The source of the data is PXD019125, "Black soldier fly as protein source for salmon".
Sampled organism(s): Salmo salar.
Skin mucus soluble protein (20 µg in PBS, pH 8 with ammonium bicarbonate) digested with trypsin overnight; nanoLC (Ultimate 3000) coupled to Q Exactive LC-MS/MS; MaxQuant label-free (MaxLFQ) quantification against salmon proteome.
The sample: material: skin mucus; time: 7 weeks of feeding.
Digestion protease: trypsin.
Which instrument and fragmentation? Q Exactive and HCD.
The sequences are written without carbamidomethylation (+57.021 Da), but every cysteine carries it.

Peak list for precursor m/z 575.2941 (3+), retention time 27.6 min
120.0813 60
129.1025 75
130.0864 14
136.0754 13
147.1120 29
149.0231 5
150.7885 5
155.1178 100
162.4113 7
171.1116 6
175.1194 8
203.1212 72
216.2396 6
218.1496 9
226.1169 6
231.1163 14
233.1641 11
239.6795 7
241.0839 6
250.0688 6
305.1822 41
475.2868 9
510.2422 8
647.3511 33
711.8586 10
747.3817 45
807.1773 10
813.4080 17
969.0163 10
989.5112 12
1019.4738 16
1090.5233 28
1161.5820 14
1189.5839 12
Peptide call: VMAEIREQYEAVSAK 99%
Explained intensity: 50% | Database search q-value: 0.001 | Residues the ladder does not order: V1-M2, I5-E10, A11-V12
Explained peaks: y1-H2O 129.1025, y1-NH3 130.0864, imm Y 136.0754, y1 147.1120, a2 203.1212, y2 218.1496, b2 231.1163, y3 305.1822, y5 475.2868, y11++ 647.3511, y12++ 711.8586, y13++ 747.3817